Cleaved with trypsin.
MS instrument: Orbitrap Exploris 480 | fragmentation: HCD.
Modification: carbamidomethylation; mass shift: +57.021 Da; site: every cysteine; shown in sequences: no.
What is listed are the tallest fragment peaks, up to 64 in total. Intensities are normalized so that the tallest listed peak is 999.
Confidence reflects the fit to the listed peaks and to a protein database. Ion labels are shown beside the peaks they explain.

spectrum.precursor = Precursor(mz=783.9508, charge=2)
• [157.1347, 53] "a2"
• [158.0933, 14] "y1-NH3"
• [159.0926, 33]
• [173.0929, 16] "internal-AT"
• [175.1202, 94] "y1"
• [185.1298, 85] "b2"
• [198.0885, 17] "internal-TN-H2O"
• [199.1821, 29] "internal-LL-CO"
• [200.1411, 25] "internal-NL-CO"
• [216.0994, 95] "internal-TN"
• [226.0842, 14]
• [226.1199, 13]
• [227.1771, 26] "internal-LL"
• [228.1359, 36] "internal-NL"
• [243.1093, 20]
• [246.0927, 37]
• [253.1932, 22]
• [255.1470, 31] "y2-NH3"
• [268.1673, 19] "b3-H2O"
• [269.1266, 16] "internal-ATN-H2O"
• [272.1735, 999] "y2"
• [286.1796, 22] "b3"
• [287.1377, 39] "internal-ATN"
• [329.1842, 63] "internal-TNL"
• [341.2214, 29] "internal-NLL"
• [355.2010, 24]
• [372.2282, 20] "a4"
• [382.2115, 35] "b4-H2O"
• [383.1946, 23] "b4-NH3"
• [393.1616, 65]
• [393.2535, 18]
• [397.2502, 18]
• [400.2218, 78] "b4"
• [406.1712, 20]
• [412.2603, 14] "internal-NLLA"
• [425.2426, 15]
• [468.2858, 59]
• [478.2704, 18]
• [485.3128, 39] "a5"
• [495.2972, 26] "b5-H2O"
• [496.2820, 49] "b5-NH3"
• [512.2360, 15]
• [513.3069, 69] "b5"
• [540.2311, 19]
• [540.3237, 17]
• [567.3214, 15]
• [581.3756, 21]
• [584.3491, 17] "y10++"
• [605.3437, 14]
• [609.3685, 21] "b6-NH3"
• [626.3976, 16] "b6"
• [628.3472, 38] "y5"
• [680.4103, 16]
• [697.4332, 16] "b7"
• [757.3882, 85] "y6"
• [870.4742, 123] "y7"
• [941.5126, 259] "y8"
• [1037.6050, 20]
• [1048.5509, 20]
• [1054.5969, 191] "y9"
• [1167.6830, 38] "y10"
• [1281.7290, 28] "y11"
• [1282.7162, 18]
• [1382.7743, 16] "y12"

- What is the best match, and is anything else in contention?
  1. LATNLLALEQLDPR (near certain)

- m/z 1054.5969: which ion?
  m/z 1054.5969 is y9: the last 9 residues (LALEQLDPR), charge 1+.

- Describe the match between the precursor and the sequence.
  Error +6.0 ppm vs. calculated m/z 783.9461.